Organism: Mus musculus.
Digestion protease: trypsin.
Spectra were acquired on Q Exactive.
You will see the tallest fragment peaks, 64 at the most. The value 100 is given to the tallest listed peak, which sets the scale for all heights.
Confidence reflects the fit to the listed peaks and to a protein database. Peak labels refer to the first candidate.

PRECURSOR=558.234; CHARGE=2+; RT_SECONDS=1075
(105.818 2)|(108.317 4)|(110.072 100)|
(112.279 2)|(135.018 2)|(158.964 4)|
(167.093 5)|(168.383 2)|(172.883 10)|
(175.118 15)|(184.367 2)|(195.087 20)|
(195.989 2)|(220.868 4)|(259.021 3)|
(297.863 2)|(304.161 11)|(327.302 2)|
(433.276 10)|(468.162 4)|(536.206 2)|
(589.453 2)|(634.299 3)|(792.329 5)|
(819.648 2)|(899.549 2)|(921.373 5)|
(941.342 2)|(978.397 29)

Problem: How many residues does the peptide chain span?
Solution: Number of residues: 9.

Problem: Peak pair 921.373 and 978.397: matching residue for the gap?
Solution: The separation is 57.024, consistent with glycine (G) at residue mass 57.021.

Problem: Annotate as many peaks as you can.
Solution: 110.07 H immonium, 167.09 a2, 175.12 y1, 195.09 b2, 304.16 y2, 536.21 b5-H2O, 792.33 y6, 921.37 y7, 941.34 b8, 978.40 y8

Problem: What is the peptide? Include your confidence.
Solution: HGEETEEER (99%)

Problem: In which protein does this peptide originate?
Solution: Secretogranin-1 (Chgb, P16014), residues 399 to 407.

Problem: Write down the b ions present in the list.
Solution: b2 and b8.

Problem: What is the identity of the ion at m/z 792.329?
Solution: For m/z 792.329, the assignment is y6: the last 6 residues (ETEEER), charge 1+.

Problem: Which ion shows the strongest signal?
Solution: m/z 110.072 corresponds to H immonium, i.e. the immonium ion of histidine.